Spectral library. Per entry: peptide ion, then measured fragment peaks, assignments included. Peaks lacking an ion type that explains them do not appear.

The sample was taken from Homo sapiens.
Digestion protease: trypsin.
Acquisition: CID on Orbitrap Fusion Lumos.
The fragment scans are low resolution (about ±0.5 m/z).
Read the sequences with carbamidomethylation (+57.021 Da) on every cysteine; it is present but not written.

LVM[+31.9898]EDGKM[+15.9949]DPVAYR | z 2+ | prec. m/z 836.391
376.27 (Intensität 12) <b3>
491.34 (Intensität 4) <y4-NH3>
605.33 (Intensität 100) <y5>
606.37 (Intensität 22) <y5 isotope>
677.28 (Intensität 3) <b6>
720.47 (Intensität 8) <y6>
721.28 (Intensität 15) <y12-H2O^2+>
805.45 (Intensität 4) <b7>
867.41 (Intensität 5) <y7>
952.48 (Intensität 4) <b8>
1052.62 (Intensität 19) <y9>
1067.46 (Intensität 36) <b9>
1068.49 (Intensität 11) <b9 isotope>
Conf.: fairly confident, 90%